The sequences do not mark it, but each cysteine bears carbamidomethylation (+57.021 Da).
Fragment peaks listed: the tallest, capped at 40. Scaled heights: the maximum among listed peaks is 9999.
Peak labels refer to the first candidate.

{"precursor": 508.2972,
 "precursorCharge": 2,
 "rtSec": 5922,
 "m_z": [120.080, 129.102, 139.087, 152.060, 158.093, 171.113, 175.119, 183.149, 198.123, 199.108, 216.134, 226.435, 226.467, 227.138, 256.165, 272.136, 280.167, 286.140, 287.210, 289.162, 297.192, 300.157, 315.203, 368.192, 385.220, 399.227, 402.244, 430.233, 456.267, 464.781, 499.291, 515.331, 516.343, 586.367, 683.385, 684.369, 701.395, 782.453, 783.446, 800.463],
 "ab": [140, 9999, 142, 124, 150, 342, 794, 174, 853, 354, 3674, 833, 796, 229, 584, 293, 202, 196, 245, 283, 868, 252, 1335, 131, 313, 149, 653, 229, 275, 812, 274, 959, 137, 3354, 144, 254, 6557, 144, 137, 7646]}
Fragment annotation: y7 at 800.463, y6 at 701.395, b2 at 216.134, y5 at 586.367, b3 at 315.203, y4 at 515.331, b3-H2O at 297.192, b2-H2O at 198.123, y8++ at 464.781, y1 at 175.119, y3 at 402.244, b2-NH3 at 199.108, y3-NH3 at 385.220, y2-NH3 at 272.136, y2 at 289.162, y8-NH3++ at 456.267, prec-H2O++ at 499.291, y6-NH3 at 684.369, internal-DAI at 300.157, a3 at 287.210, b4 at 430.233, internal-VDA at 286.140, y1-NH3 at 158.093, internal-VDAI at 399.227, y6-H2O at 683.385, y7-H2O at 782.453
Best hit: SKVDAILNR (99%)
PTMs: none
Molecular formula: C43H78N14O14
Intensity explained: 69%
Source protein: Collagen alpha-3(VI) chain (COL6A3, P12111)
Position in protein: 1860-1868
Precursor neutral mass: 1014.580 Da
Residues whose order the peaks leave open: none

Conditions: Organism: Homo sapiens. The digestion used trypsin. Instrument for these spectra: Orbitrap Exploris 480.